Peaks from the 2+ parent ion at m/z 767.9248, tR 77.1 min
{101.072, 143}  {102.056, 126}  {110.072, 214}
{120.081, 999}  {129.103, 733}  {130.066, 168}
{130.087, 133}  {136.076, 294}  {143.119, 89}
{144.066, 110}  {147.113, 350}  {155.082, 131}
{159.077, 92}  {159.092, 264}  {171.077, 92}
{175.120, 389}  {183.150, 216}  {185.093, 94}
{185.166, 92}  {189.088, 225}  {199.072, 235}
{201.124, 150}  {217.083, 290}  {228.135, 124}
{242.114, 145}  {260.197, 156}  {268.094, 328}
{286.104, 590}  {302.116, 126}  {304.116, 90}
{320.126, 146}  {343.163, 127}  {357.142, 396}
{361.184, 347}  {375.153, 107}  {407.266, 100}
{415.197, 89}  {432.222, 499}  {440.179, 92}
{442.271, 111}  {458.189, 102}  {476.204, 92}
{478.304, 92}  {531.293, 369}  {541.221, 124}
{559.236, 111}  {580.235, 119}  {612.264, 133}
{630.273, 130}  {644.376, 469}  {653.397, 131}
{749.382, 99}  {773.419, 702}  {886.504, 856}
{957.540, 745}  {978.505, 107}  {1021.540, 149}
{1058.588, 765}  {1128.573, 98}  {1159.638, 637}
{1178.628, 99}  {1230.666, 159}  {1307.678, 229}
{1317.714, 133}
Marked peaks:
| m/z | ion |
|---|---|
| 120.081 | immonium F |
| 129.103 | y1-H2O |
| 147.113 | y1 |
| 1307.678 | y11 |
| 260.197 | y2 |
| 130.087 | y1-NH3 |
| 102.056 | immonium E |
| 978.505 | y8 |
| 407.266 | y3 |
| 1178.628 | y10 |
| 1128.573 | b10 |
| 478.304 | y4 |
Possible sequences:
1) KVESLQ[Deamidated]EEIAFLK - 85%
2) none of these - 15%
Mods: deamidation on Q6
Elemental formula: C70H115N15O23
Monoisotopic mass: 1533.8290 Da
Share of listed intensity explained: 20%
Source protein: Vimentin (VIM, P08670)
Position in protein: 223-235
Protein's organism: Homo sapiens
Residues the ladder does not order: K1-V2, S4-L5, Q6-I9

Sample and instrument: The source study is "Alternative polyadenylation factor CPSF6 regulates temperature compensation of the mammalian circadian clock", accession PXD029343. Species of origin: Homo sapiens. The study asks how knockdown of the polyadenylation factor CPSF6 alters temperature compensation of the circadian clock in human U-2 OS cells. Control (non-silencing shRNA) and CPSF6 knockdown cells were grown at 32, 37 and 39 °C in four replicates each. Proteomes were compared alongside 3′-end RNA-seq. Sample details: strain: U-2 OS; material: cells. The digestion used trypsin. Instrument: Q Exactive HF; fragmentation: HCD.